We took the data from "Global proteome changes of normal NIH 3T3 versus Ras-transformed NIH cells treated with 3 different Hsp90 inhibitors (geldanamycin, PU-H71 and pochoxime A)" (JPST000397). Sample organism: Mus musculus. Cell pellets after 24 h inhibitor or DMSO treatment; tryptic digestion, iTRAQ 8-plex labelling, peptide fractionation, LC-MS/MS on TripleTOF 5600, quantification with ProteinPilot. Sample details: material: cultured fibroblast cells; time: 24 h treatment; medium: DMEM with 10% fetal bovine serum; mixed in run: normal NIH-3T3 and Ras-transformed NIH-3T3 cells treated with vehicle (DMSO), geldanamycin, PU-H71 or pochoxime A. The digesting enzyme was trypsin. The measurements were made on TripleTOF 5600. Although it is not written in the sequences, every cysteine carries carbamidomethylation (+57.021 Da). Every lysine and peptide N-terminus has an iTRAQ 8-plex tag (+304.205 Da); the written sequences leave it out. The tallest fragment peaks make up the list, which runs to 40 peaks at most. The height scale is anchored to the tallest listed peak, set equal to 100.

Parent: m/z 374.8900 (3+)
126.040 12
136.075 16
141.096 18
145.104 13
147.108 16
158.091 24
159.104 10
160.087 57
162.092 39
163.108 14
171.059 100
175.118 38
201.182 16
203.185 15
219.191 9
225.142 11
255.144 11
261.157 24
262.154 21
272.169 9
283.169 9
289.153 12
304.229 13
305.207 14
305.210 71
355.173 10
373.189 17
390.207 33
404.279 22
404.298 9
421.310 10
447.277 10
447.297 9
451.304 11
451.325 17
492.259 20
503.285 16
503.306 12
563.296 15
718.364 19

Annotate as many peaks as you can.
175.118,y1+ +R
272.169,y2+ +P
492.259,y4+ +GY
563.296,y5+ +A
158.091,y1-NH3+
255.144,y2-NH3+
136.075,imm Y
305.210,cleaved tag

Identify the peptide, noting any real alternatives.
AALAGYPR
Conf.: fairly confident, 95%